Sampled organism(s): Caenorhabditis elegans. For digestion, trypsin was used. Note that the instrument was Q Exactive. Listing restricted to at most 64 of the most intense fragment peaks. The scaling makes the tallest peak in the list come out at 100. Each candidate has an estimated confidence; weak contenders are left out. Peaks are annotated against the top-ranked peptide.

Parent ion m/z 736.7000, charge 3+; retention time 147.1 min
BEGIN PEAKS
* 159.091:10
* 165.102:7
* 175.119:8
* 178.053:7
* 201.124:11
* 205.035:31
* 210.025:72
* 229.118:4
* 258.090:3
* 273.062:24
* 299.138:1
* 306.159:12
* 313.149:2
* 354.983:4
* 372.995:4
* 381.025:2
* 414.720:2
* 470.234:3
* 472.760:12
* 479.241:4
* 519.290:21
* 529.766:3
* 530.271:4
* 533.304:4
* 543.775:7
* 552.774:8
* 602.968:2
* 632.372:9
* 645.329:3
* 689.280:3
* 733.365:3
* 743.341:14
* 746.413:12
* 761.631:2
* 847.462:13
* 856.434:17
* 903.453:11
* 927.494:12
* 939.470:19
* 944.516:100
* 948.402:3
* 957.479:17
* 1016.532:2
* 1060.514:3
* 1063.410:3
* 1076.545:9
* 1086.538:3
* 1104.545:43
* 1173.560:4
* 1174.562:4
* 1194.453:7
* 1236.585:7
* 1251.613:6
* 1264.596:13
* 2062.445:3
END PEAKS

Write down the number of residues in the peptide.
It contains 19 residues.

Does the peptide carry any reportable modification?
Yes, it carries carbamidomethylation on C10.

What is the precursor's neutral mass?
The m/z less the proton mass (1.00728), all multiplied by 3, is 2207.078 Da.

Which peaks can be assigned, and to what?
175.119 (y1 +R) | 519.290 (y5) | 632.372 (y6 +L) | 746.413 (y7 +N) | 847.462 (y8 +T) | 944.516 (y9 +P) | 472.760 (y9++) | 1251.613 (y11 +FC[Carbamidomethyl]) | 743.341 (b6) | 856.434 (b7 +L) | 957.479 (b8 +T) | 479.241 (b8++) | 1104.545 (b9 +F) | 552.774 (b9++) | 927.494 (y9-NH3) | 939.470 (b8-H2O) | 470.234 (b8-H2O++) | 1086.538 (b9-H2O) | 543.775 (b9-H2O++) | 1076.545 (a9) | 201.124 (internal TV) | 258.090 (internal C[Carbamidomethyl]P) | 313.149 (internal PTN) | 159.091 (imm W)

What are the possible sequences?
{"DDRLGWLTFC[Carbamidomethyl]PTNLGSTVR": "99%"}

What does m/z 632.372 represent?
m/z 632.372 is due to y6, that is, the last 6 residues (LGSTVR), charge 1+.

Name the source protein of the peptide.
arginine kinase (CELE_F32B5.1, O01854), residues 333 to 351; number of other genes with the same peptide: 2.

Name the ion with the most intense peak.
m/z 944.516 is assigned as y9, that is, the last 9 residues (PTNLGSTVR), charge 1+.

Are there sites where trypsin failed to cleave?
1 missed, following R3.